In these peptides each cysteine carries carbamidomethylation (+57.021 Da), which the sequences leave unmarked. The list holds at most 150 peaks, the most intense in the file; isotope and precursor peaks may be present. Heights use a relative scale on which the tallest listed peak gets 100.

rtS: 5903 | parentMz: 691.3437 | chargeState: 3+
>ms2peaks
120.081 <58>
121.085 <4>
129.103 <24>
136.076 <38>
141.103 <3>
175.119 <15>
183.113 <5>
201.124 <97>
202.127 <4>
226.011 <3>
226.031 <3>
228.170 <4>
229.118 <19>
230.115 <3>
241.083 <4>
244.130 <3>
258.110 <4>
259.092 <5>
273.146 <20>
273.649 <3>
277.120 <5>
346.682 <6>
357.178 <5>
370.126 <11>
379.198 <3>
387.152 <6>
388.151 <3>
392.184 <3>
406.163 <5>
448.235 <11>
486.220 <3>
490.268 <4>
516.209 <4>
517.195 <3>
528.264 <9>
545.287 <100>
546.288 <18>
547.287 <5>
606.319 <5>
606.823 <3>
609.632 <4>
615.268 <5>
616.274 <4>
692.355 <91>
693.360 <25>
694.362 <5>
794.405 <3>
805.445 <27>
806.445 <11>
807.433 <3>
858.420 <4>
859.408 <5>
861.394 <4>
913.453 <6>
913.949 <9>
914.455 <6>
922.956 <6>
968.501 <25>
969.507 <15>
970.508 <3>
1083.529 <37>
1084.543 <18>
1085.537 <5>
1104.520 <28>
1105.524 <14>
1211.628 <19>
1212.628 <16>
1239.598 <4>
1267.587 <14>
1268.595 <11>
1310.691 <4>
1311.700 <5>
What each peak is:
m/z 175.119: y1 +R
m/z 448.235: y3 +CL
m/z 545.287: y4 +P
m/z 273.146: y4^2
m/z 346.682: y5^2 +F
m/z 805.445: y6 +I
m/z 968.501: y7 +Y
m/z 1083.529: y8 +D
m/z 1211.628: y9 +K
m/z 606.319: y9^2
m/z 1310.691: y10 +V
m/z 858.420: y13^2 +EEF
m/z 229.118: b2 +DL
m/z 357.178: b3 +Q
m/z 486.220: b4 +E
m/z 615.268: b5 +E
m/z 861.394: b7 +FV
m/z 1104.520: b9 +KD
m/z 1267.587: b10 +Y
m/z 528.264: y4-NH3
m/z 913.453: y14-H2O^2
m/z 913.949: y14-NH3^2
m/z 201.124: a2
m/z 1239.598: a10
m/z 228.170: internal-VK
m/z 230.115: internal-QE-CO
m/z 241.083: internal-EE-H2O
m/z 244.130: internal-KD
m/z 258.110: internal-QE
m/z 259.092: internal-EE
m/z 277.120: internal-EF
m/z 387.152: internal-QEE
m/z 388.151: internal-EEF-H2O
m/z 392.184: internal-DYI
m/z 406.163: internal-EEF
m/z 490.268: internal-FVKD
m/z 120.081: F immonium
m/z 136.076: Y immonium
m/z 121.085: F immonium 13C
m/z 202.127: a2 13C
m/z 273.649: y4^2 13C
m/z 546.288: y4 13C
m/z 547.287: y4 13C2
m/z 606.823: y9^2 13C
m/z 616.274: b5 13C
m/z 806.445: y6 13C
m/z 914.455: y14-NH3^2 13C
m/z 969.507: y7 13C
m/z 970.508: y7 13C2
m/z 1105.524: b9 13C
m/z 1212.628: y9 13C
m/z 1268.595: b10 13C
m/z 1311.700: y10 13C
Call: DLQEEFVKDYIFPCLR
Confidence: 99%
Formula: C95H142N22O28S
Calculated monoisotopic mass: 2071.0085 Da
Precursor mass error: +0.4 ppm

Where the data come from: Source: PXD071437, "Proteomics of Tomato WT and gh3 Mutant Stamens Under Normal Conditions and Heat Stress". Sample species: Solanum lycopersicum. Recorded for this sample: strain: Micro-Tom; material: stamens from 10 mm floral buds. Cleaved with trypsin. Instrument: Q Exactive.